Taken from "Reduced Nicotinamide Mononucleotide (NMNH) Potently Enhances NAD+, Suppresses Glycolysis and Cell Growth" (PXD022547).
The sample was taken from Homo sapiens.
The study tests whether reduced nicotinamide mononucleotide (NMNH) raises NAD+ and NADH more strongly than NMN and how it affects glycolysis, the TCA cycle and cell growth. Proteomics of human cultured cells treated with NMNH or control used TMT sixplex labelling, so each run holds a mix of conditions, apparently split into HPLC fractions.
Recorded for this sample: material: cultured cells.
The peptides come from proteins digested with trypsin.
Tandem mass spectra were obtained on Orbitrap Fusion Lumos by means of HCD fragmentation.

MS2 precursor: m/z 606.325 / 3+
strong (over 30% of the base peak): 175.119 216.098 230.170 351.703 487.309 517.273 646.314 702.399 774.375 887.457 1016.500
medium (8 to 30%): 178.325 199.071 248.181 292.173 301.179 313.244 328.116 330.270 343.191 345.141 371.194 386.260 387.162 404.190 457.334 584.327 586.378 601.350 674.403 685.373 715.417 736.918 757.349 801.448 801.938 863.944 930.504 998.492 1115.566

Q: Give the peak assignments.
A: 175.119 -> y1; 199.071 -> b2-NH3; 216.098 -> b2; 230.170 -> intact tag; 328.116 -> b3-NH3; 343.191 -> b4-NH3²⁺; 345.141 -> b3; 351.703 -> b4²⁺; 371.194 -> internal ELQ; 387.162 -> y3-NH3; 404.190 -> y3; 457.334 -> internal K[TMT6plex]V; 487.309 -> internal EK[TMT6plex]; 517.273 -> y4; 586.378 -> internal EK[TMT6plex]V; 601.350 -> internal NEK[TMT6plex]; 646.314 -> y5; 674.403 -> a4; 685.373 -> b4-NH3; 702.399 -> b4; 715.417 -> internal EK[TMT6plex]VE; 736.918 -> y10²⁺; 757.349 -> y6-NH3; 774.375 -> y6; 887.457 -> y7; 930.504 -> b6; 998.492 -> y8-H2O; 1016.500 -> y8; 1115.566 -> y9

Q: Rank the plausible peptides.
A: TNEK[TMT6plex]VELQELNDR
Estimated probability: 99%
Could also be: none in contention